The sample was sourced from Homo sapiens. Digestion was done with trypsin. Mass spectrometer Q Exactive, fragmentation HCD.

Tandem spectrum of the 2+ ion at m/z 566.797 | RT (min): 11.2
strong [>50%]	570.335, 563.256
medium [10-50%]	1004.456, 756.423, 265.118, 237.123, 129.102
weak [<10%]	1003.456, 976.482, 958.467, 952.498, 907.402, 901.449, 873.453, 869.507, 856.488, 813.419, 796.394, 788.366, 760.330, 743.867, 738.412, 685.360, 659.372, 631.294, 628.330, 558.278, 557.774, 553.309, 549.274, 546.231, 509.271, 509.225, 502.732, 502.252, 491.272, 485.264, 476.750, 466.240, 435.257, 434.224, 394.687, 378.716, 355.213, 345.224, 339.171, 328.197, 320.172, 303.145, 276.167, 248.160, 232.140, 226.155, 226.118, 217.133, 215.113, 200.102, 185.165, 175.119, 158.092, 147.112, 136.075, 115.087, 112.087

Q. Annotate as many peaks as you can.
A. 175.119 (y1), 232.140 (y2), 345.224 (y3), 570.335 (y5), 685.360 (y6), 813.419 (y7), 485.264 (y8^2+), 320.172 (b2), 563.256 (b4), 788.366 (b6), 394.687 (b6^2+), 901.449 (b7), 958.467 (b8), 158.092 (y1-NH3), 215.113 (y2-NH3), 328.197 (y3-NH3), 553.309 (y5-NH3), 796.394 (y7-NH3), 952.498 (y8-NH3), 476.750 (y8-NH3^2+), 303.145 (b2-NH3), 546.231 (b4-NH3), 873.453 (a7), 558.278 (precursor-NH3^2+), 226.118 (internal-PQ), 112.087 (imm R-NH3), 136.075 (imm Y)

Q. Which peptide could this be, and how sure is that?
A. YRQDPQLGR
Confidence in the match: 99%
Next best: n/a
Apparently also in the isolation window: TYIPPKGETK/2 at m/z 567.31, with 147.112 (y1), 248.160 (y2), 265.118 (b2), 434.224 (y4), 659.372 (y6), 756.423 (y7), 869.507 (y8)